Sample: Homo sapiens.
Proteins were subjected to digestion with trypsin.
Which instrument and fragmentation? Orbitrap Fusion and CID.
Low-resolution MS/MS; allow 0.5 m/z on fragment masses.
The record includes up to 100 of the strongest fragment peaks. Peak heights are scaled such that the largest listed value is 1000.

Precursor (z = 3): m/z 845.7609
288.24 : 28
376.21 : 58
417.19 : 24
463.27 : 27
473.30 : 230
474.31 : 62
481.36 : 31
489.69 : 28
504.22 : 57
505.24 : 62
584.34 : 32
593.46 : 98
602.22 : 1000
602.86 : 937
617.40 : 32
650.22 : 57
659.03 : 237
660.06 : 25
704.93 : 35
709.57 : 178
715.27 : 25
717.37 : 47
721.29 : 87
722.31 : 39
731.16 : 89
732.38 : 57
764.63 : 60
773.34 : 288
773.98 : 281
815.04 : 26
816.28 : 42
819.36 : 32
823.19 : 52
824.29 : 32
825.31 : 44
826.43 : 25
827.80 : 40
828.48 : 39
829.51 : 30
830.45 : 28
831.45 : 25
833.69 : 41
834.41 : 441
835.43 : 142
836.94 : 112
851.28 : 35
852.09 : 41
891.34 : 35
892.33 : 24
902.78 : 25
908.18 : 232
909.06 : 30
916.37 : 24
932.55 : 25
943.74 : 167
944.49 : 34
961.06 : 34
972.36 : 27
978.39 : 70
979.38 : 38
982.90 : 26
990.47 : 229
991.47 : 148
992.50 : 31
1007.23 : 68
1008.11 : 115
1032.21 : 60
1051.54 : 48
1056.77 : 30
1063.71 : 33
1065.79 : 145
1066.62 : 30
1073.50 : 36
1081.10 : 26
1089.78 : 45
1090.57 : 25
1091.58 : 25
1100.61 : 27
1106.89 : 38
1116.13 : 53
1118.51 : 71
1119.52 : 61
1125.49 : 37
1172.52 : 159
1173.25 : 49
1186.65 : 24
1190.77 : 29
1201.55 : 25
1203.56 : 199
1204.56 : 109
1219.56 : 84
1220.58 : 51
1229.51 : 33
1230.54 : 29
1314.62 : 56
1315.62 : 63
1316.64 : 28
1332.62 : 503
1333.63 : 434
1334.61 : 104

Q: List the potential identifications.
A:
- EEFPFALGVQTLPQTC[Carbamidomethyl]DEPK[TMT6plex], near certain, 99%

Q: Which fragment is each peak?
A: y1 = 376.21, y2 = 473.30, y2+i = 474.31, y3-H2O = 584.34, y3 or y8(2+) = 602.22, b5 = 650.22, y9(2+) = 659.03, y10(2+) = 709.57, y4 = 717.37, b6 = 721.29, b6+i = 722.31, y11(2+) = 773.34, b7 = 834.41, b7+i = 835.43, b8 = 891.34, b8+i = 892.33, y14(2+) = 908.18, y15(2+) = 943.74, y6 = 978.39, y6+i = 979.38, b9 = 990.47, b9+i = 991.47, y16-H2O(2+) = 1008.11, y17(2+) = 1065.79, b10 = 1118.51, b10+i = 1119.52, b11-H2O = 1201.55, y8 = 1203.56, y8+i = 1204.56, b11 = 1219.56, b11+i = 1220.58, b12-H2O = 1314.62, b12 = 1332.62, b12+i = 1333.63